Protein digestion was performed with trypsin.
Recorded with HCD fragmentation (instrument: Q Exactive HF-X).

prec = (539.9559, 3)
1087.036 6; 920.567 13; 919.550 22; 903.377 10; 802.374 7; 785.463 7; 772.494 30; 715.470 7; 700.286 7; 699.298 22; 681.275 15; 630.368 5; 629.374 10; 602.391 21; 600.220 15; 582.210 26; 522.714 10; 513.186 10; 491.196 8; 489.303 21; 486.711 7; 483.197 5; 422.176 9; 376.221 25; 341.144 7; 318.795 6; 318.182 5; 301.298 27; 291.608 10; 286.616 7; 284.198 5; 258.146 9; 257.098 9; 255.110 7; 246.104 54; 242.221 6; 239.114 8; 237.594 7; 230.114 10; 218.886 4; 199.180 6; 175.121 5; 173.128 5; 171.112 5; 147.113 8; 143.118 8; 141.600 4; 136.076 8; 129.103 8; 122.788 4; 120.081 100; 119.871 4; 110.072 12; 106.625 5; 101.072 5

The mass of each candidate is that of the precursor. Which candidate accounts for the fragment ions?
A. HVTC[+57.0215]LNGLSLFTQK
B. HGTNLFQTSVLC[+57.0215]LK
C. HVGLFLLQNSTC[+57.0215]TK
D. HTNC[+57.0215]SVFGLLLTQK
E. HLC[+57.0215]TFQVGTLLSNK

D
The matched b and y ions number 2 for A, 1 for B, 1 for C, 13 for D and 1 for E.

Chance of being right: 99%
Peaks accounted for: 147.11 -> y1, 376.22 -> y3, 489.30 -> y4, 602.39 -> y5, 715.47 -> y6, 772.49 -> y7, 919.55 -> y8, 239.11 -> b2, 513.19 -> b4, 257.10 -> b4²⁺, 600.22 -> b5, 699.30 -> b6, 903.38 -> b8, 129.10 -> y1-H2O, 258.15 -> y2-NH3, 582.21 -> b5-H2O, 291.61 -> b5-H2O²⁺, 681.28 -> b6-H2O, 341.14 -> b6-H2O²⁺, 143.12 -> int GL-CO, 171.11 -> int GL, 230.11 -> int TQ, 284.20 -> int GLL, 318.18 -> int FGL, 101.07 -> immonium Q, 110.07 -> immonium H, 120.08 -> immonium F